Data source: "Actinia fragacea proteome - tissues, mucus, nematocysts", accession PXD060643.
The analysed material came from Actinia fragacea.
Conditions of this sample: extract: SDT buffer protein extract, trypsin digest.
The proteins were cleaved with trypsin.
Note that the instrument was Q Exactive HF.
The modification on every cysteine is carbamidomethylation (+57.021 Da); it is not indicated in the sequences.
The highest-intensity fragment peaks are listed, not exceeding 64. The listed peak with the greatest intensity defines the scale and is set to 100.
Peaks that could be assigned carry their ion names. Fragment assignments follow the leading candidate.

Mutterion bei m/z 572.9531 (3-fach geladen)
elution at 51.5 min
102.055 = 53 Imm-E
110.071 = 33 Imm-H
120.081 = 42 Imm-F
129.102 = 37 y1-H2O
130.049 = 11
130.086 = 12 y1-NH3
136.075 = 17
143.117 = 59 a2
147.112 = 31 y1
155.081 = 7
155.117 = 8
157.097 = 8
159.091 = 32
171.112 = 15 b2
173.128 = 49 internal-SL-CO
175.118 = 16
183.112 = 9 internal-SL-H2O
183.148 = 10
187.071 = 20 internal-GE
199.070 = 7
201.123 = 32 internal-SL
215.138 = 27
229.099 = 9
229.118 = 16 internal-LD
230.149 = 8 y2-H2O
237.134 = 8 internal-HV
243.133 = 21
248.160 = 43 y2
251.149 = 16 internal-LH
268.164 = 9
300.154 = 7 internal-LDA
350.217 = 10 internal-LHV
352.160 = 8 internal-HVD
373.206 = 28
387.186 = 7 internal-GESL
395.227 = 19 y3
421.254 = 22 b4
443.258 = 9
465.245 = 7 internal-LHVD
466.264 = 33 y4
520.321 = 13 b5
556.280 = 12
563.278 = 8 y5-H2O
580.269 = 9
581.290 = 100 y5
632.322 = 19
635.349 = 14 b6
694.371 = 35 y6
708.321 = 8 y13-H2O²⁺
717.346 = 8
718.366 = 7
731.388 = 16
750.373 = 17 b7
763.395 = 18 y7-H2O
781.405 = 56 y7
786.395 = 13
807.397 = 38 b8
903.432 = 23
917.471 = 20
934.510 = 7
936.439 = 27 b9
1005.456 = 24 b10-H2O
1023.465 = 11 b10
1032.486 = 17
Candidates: {"GILHVDDGESLDAFTK": 0.99}
Formula: C75H117N19O27; Monoisotopic mass: 1715.8366 Da; Precursor mass error: +0.5 ppm; Intensity explained: 72%; Cleavages seen: 13 of 15; From protein: Lysosomal alpha-glucosidase-like (LOC116308764, A0A6P8J4W8); Residues: 805-820; Precursor neutral mass: 1715.837 Da; Stretches of unproven order: G1-I2, L3-H4